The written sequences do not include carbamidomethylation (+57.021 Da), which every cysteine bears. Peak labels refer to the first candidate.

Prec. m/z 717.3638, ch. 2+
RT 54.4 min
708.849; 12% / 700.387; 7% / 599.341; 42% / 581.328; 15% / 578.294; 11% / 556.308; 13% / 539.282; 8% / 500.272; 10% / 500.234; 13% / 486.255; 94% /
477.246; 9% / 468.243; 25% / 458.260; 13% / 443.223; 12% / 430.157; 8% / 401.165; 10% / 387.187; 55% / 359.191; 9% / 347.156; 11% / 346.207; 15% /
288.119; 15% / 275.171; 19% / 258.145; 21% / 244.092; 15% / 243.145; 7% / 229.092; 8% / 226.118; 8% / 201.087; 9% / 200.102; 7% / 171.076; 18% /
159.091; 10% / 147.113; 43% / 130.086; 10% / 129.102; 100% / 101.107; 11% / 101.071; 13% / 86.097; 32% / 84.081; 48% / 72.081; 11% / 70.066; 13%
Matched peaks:
- y1-18, 129.102
- K-17 immonium, 84.081
- y1, 147.113
- L/I immonium, 86.097
- y2-17, 258.145
- y2, 275.171
- y3, 346.207
- Q immonium, 101.071
- p-17(2+), 708.849
- a1, 101.107
- y5, 578.294
- W immonium, 159.091
- y1-17, 130.086
- y4, 477.246
- y9(2+), 539.282
- b2-17, 226.118
- b2, 243.145
Candidates:
#1 KNNWEALTMAQK: confident
Modifications: none; Chemical formula: C62H100N18O19S; Theoretical neutral mass: 1432.7133 Da; Precursor error: -0.2 ppm; Bond coverage: 7 of 11; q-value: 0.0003; From protein: Aldo-keto reductase (CNAG_01615, J9W167); Organism: Cryptococcus neoformans; Neutral mass: 1432.713 Da

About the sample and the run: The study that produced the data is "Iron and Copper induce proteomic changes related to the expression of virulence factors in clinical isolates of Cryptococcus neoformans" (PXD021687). Derived from Cryptococcus neoformans VNI. The sample: strain: clinical isolate 2807 (VNI); material: cytoplasmic protein extract of yeast cells; medium: minimal medium. Proteolysis: trypsin. What were the spectra measured on? Q Exactive HF.